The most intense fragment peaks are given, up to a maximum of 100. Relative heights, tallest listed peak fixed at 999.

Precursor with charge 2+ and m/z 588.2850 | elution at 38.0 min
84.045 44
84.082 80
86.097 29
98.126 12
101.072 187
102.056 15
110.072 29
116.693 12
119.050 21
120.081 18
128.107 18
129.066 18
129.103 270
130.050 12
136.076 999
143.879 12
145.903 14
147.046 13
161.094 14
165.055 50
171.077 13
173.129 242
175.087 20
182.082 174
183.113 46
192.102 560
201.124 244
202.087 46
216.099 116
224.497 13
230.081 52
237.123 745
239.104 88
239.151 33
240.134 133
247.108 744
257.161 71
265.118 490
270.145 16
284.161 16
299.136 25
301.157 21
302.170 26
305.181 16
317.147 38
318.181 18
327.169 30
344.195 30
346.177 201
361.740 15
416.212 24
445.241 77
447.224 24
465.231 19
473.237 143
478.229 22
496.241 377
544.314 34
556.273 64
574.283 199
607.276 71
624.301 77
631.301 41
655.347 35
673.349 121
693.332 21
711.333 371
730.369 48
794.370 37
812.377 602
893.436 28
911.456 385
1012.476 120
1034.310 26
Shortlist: {"YTVTSQKEGY": "99%"}
Monoisotopic mass: 1174.5506 Da; Precursor mass error: +4.1 ppm; Matched intensity: 76%; Cleavages seen: 7 of 9; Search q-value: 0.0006; Precursor neutral mass: 1174.555 Da; Order not shown by the fragments: Y1-T2, K7-E8
Fragment ions:
- 84.045: E-H2O immonium
- 84.082: K-NH3 immonium
- 101.072: Q immonium
- 102.056: E immonium
- 136.076: Y immonium
- 173.129: int TV-CO
- 182.082: y1
- 183.113: int TV-H2O
- 201.124: int TV
- 216.099: int SQ
- 237.123: a2
- 239.104: y2
- 247.108: b2-H2O
- 257.161: int QK
- 265.118: b2
- 284.161: int TVT-H2O
- 299.136: int TSQ-H2O
- 302.170: int TVT
- 317.147: int TSQ
- 344.195: int SQK
- 346.177: b3-H2O
- 416.212: int VTSQ
- 445.241: int TSQK
- 447.224: b4-H2O
- 465.231: b4
- 473.237: int SQKE
- 478.229: y4-H2O
- 496.241: y4
- 607.276: y5-NH3
- 624.301: y5
- 693.332: y6-H2O
- 711.333: y6
- 794.370: y7-H2O
- 812.377: y7
- 893.436: y8-H2O
- 911.456: y8

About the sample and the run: The sample was sourced from Homo sapiens. Sample conditions: extract: MHC class I immunoprecipitated peptides. No protease was used to prepare these peptides. These spectra were measured on orbitrap.